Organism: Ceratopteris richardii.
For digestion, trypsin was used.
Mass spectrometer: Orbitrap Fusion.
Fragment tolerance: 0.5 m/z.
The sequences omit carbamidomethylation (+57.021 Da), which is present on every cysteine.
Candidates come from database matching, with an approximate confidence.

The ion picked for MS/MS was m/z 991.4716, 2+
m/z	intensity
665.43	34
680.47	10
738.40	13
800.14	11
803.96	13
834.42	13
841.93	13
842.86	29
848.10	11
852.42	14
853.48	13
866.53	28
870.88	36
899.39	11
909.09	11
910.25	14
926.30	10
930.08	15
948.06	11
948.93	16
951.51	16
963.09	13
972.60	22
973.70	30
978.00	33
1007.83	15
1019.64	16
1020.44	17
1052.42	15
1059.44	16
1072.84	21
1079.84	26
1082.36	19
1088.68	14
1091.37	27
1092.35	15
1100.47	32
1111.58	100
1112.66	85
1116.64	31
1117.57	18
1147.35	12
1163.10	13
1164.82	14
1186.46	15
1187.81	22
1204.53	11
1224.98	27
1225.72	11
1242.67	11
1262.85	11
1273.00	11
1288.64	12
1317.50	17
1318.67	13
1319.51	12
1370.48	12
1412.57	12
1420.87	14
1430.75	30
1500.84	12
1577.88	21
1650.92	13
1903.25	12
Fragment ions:
  665.43 y6+
  866.53 b7+
  963.09 y17++
  1020.44 b9+
  1059.44 y10+
  1091.37 b10+
  1092.35 b10+ 13C
  1116.64 y11+
  1117.57 y11+ 13C
  1186.46 b11-H2O+
  1204.53 b11+
  1317.50 b12+
  1318.67 b12+ 13C
  1412.57 b13-H2O+
  1430.75 b13+
  1577.88 b14+
Call: GQM[Oxidation]EAW[Dioxidation]DGPALLLFSNGK
P(correct): 85%
Runners-up: another sequence or form 15%
Monoisotopic mass: 1980.9251 Da
Explained intensity: 26%
Bonds covered: 9 of 17
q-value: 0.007
Protein: glutamate synthase (ferredoxin) (KP509_38G027700, A0A8T2Q2J3)
Residues: 424-441
Species: Ceratopteris richardii
Order taken from the database: Q2-D7, S15-K18